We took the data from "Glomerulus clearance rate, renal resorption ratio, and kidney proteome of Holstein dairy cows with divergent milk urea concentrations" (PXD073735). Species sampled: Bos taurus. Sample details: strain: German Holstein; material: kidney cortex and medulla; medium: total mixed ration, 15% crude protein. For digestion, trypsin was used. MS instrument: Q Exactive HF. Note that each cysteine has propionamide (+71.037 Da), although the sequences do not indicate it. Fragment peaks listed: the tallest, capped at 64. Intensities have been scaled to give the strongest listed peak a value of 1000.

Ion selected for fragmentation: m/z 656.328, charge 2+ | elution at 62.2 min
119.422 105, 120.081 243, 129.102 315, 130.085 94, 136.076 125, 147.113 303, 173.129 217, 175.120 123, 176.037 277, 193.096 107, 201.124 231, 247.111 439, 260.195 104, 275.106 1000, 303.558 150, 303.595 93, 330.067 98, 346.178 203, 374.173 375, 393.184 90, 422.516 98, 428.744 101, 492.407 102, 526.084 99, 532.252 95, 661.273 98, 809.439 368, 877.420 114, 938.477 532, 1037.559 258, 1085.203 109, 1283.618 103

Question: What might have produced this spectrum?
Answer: (fo)-M(ox)VVESAYEVIK
Estimated confidence: 0.90

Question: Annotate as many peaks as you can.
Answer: [(129.102, "y1-H2O"), (130.085, "y1-NH3"), (136.076, "immonium Y"), (147.113, "y1"), (176.037, "b1"), (247.111, "a2"), (260.195, "y2"), (275.106, "b2"), (346.178, "a3"), (374.173, "b3"), (809.439, "y7"), (938.477, "y8"), (1037.559, "y9")]

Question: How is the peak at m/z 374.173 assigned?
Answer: Peak m/z 374.173 -> b3: the first 3 residues (MVV), charge 1+.